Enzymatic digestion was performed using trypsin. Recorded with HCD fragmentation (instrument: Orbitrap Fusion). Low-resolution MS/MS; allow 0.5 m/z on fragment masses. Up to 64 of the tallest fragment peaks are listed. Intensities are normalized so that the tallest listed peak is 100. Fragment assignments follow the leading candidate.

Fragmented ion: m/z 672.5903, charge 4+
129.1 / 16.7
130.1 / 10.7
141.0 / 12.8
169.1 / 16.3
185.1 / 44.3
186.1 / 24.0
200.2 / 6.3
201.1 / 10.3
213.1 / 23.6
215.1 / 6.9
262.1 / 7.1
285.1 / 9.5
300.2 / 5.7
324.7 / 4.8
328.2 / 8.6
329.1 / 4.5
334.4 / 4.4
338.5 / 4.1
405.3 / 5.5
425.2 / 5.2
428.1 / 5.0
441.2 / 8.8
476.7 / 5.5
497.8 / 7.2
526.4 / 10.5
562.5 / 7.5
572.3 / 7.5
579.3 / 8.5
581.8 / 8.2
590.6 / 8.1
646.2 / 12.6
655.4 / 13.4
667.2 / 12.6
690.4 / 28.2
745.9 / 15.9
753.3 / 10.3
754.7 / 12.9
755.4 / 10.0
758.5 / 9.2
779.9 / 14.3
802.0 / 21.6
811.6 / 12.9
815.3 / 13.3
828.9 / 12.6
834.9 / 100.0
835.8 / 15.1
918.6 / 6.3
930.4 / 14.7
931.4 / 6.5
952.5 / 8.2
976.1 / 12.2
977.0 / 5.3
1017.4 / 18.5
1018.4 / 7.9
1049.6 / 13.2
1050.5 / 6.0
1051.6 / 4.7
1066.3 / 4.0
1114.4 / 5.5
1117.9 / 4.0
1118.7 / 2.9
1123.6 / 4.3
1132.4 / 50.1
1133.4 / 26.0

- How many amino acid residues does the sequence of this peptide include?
  The peptide is 24 residues long.

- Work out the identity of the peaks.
  753.3 y6; 952.5 y8; 526.4 y9^2+; 811.6 y14^2+; 918.6 y16^2+; 976.1 y17^2+; 834.9 y22^3+; 169.1 b2-NH3; 572.3 b6-H2O; 425.2 a5; 690.4 y12^2+ or b13^2+; 754.7 b14^2+ or y13^2+; 1049.6 y18^2+ or b10-NH3

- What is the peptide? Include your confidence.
  ANPGIHFDVDLEAQEVKAGEKTYR - 99%

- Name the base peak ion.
  mz=834.9; ion=y22^3+; description=the last 22 residues (PGIHFDVDLEAQEVKAGEKTYR), charge 3+

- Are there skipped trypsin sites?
  Yes; the enzyme missed 2, after K17 and K21.

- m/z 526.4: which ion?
  Identity of m/z 526.4: y9^2+ - the last 9 residues (VKAGEKTYR), charge 2+.

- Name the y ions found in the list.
  y6, y8, y9, y14, y16, y17 and y22.